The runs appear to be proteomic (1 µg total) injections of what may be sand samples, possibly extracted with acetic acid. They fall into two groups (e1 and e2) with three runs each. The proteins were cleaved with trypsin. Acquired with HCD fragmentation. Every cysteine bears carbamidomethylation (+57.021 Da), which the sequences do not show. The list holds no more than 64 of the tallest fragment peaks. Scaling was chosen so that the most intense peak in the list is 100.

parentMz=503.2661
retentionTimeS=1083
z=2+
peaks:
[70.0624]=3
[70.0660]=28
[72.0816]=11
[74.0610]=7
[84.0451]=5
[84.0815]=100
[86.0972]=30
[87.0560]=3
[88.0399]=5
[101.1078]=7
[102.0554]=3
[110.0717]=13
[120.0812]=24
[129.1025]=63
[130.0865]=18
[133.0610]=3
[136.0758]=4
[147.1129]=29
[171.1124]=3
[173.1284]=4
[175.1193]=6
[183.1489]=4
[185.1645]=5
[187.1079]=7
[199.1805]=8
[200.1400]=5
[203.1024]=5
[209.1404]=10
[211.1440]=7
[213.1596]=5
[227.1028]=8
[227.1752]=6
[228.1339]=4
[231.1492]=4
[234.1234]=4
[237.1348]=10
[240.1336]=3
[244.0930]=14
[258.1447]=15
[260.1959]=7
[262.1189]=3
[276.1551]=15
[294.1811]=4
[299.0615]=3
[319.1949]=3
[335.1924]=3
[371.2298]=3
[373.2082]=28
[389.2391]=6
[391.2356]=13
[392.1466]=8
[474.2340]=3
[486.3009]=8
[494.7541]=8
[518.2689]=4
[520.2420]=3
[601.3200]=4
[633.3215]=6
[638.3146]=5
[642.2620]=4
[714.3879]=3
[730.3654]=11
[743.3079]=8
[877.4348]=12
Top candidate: KFEDLPEK
Certainty: 99%
Close rivals: none found
Matched intensity: 64% | Cleavages seen: 6 of 7 | Precursor neutral mass: 1004.518 Da
Peak annotations: immonium P 70.07, immonium E-H2O 84.05, immonium K-NH3 84.08, immonium L/I 86.10, immonium D 88.04, a1 101.11, immonium E 102.06, immonium F 120.08, y1-H2O 129.10, y1-NH3 130.09, y1 147.11, y2-H2O 258.14, y2 276.16, y3 373.21, int FED 392.15, y4 486.30, precursor-NH3 2+ 494.75, b4 520.24, y5 601.32, b5 633.32, b6 730.37, y7 877.43